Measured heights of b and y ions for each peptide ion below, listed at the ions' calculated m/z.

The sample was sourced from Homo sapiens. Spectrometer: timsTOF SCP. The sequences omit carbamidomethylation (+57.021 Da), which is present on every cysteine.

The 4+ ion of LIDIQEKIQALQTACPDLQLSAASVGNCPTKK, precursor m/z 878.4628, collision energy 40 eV
227.175	317	b2
237.158	999	y4(2+)
275.208	707	y2
342.202	524	b3
376.255	609	y3
455.286	804	b4
473.308	244	y4
495.755	524	y9(2+)
576.835	219	b10(2+)
633.339	767	y5
712.388	840	b6
747.382	560	y6
804.403	378	y7
863.464	524	b15(2+)
893.462	877	y17(2+)
903.472	560	y8
953.567	463	b8
973.477	402	y18(2+)
1008.996	597	y19(2+)
1059.520	767	y20(2+)
1152.662	122	b10
1332.694	536	y13

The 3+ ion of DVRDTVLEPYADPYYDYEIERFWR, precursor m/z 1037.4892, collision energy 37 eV
508.267	338	y3
587.278	218	b5
599.804	781	y8(2+)
630.317	134	b11(2+)
686.347	281	b6
868.907	999	y12(2+)
928.473	345	b8
1038.465	584	b17(2+)
1198.600	176	y8
1374.654	63	b12

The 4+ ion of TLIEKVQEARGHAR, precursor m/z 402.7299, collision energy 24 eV
328.223	185	b3
334.191	161	y6(2+)
383.215	435	y3
398.712	298	y7(2+)
440.236	435	y4
462.742	540	y8(2+)
512.276	234	y9(2+)
576.323	395	y10(2+)
640.845	999	y11(2+)
667.375	370	y6
1023.544	290	y9

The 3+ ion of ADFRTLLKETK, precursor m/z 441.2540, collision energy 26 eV
245.624	470	b4(2+)
248.160	731	y2
296.148	600	b5(2+)
377.203	372	y3
490.241	144	b4
494.811	340	y8(2+)
505.298	470	y4
537.801	561	b9(2+)
568.345	999	y9(2+)
588.325	215	b10(2+)
591.289	483	b5
618.382	424	y5
625.859	131	y10(2+)
704.373	307	b6
731.466	202	y6
817.457	300	b7
945.552	150	b8
1074.594	124	b9

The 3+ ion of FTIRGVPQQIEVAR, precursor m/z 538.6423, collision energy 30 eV
246.156	491	y2
249.123	628	b2
345.224	387	y3
386.229	443	b7(2+)
450.259	725	b8(2+)
470.764	451	y8(2+)
474.267	999	y4
514.288	177	b9(2+)
518.309	459	b4
520.298	161	y9(2+)
575.330	403	b5
587.351	967	y5
635.351	338	b11(2+)
674.398	991	b6
683.402	524	y12(2+)
715.410	443	y6
733.926	201	y13(2+)
843.468	395	y7
899.510	306	b8
940.521	290	y8

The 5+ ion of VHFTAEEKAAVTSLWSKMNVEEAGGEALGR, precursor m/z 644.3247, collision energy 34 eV
232.140	373	y2
237.135	394	b2
345.224	353	y3
384.203	787	b3
416.262	757	y4
485.251	818	b4
494.738	888	y10(2+)
542.775	777	b10(2+)
545.304	565	y5
556.288	676	b5
592.309	101	b11(2+)
602.326	676	y6
659.347	646	y7
685.330	202	b6
686.349	676	b13(2+)
730.384	262	y8
742.891	827	b14(2+)
774.378	535	y15(2+)
814.373	484	b7
859.427	424	y9
867.417	999	y16(2+)
988.469	706	y10

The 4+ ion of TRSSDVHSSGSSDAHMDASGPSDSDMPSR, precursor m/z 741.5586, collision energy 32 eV
359.204	836	y3
392.191	461	b7(2+)
435.707	864	b8(2+)
490.244	720	y4
496.211	547	y9(2+)
547.247	567	b5
605.271	230	y5
646.315	845	b6
652.279	682	b13(2+)
687.798	999	b14(2+)
692.303	836	y6
783.374	355	b7
807.330	269	y7
830.838	528	y16(2+)
991.415	346	y9
1047.410	269	y21(2+)
1048.436	269	y10
1206.505	336	y12
1374.588	240	b14

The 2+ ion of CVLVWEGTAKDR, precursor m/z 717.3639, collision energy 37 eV
260.106	770	b2
290.146	218	y2
373.190	442	b3
418.241	126	y3
472.259	535	b4
489.278	611	y4
590.326	388	y5
647.347	999	y6
658.338	317	b5
776.390	404	y7
787.381	235	b6
945.450	235	b8
962.469	759	y8
1061.537	470	y9
1174.621	164	y10

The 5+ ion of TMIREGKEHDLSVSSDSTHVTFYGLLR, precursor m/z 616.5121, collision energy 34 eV
233.095	371	b2
401.287	601	y3
458.309	690	y4
541.774	513	b9(2+)
599.288	787	b10(2+)
621.372	97	y5
655.830	186	b11(2+)
688.345	371	b6
748.381	999	y13(2+)
748.880	796	b13(2+)
791.897	469	y14(2+)
816.440	424	b7
869.488	539	y7
1105.615	248	y9

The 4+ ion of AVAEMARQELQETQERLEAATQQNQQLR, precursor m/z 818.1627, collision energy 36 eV
242.150	514	b3
288.203	579	y2
365.189	934	b7(2+)
371.193	961	b4
393.714	644	y6(2+)
416.262	654	y3
457.744	607	y7(2+)
493.740	831	b9(2+)
502.233	560	b5
508.268	765	y8(2+)
544.320	476	y4
614.311	560	b11(2+)
658.363	598	y5
678.832	831	b12(2+)
729.356	887	b13(2+)
729.371	439	b7
778.419	934	y13(2+)
786.422	999	y6
793.386	177	b14(2+)
857.907	196	b15(2+)
906.969	233	y15(2+)
914.480	523	y7
957.493	345	y16(2+)
986.472	654	b9
1015.528	579	y8
1022.014	504	y17(2+)
1086.044	93	y18(2+)
1086.565	290	y9
1128.058	383	b20(2+)
1142.586	495	y19(2+)
1227.615	607	b11
1242.611	570	b22(2+)
1356.658	383	b12

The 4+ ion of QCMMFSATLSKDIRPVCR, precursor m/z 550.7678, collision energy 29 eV
289.096	228	b2
344.190	307	y5(2+)
400.732	618	y6(2+)
420.137	122	b3
458.245	429	y7(2+)
522.293	319	y8(2+)
531.271	366	y4
551.177	185	b4
565.809	999	y9(2+)
622.351	311	y10(2+)
672.874	488	y11(2+)
687.372	102	y5
698.246	216	b5
708.393	401	y12(2+)
751.909	389	y13(2+)
785.278	216	b6
800.456	138	y6
825.443	295	y14(2+)
956.484	83	y16(2+)

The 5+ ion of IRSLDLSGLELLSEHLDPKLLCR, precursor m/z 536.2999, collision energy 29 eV
393.229	999	b7(2+)
393.736	774	y6(2+)
448.234	549	y3
470.309	562	b4
561.318	312	y4
585.336	849	b5
689.413	462	y5
740.901	674	y12(2+)
786.465	312	y6
797.443	699	y13(2+)
1014.576	250	y8

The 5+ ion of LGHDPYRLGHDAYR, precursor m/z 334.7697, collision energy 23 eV
338.182	608	y2
409.219	999	y3
420.212	636	b7(2+)
494.260	440	y8(2+)
524.246	224	y4
575.791	196	y9(2+)
624.318	531	y10(2+)
839.416	140	b7